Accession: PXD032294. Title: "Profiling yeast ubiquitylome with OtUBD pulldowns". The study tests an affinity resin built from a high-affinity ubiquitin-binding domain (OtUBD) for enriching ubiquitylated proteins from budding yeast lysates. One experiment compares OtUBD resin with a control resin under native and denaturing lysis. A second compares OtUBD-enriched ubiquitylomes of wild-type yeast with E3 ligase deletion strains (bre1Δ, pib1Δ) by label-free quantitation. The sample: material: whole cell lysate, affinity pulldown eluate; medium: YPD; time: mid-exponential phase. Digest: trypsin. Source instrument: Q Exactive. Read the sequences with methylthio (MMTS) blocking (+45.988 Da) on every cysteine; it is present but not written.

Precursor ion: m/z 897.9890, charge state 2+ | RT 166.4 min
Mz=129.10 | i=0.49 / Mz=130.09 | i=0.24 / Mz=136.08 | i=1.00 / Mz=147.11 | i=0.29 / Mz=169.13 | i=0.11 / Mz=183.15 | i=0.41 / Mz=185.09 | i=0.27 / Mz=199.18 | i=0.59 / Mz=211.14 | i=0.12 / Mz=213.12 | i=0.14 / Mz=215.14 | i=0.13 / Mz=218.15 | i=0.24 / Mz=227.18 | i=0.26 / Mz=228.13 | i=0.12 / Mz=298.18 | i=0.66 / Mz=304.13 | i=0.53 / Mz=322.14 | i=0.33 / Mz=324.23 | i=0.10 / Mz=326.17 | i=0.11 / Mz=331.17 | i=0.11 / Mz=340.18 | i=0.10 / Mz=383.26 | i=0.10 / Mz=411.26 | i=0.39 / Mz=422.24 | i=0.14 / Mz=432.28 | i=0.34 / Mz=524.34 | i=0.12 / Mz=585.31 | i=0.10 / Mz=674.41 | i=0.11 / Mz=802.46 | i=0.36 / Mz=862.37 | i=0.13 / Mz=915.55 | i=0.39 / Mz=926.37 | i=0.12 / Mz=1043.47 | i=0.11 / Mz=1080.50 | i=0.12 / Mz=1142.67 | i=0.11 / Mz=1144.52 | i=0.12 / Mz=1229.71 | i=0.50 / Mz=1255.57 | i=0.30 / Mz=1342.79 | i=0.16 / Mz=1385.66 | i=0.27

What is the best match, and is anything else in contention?
GTYMLSNLLQELTIAK
Reliability: almost certain

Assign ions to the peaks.
y1-H2O	129.10
y1-NH3	130.09
Y immonium	136.08
y1	147.11
int LL-CO	199.18
int LT	215.14
y2	218.15
int LL	227.18
int NL	228.13
b3-H2O	304.13
b3	322.14
y4	432.28
y6	674.41
y7	802.46
y8	915.55
y10	1142.67
y11	1229.71
y12	1342.79

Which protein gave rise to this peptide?
Cytosolic neutral trehalase (NTH1, P32356), residues 148 to 163; it is shared, with other genes numbering 1.

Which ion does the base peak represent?
Peak m/z 136.08 -> Y immonium: the immonium ion of tyrosine.

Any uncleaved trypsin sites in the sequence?
Missed cleavages: none.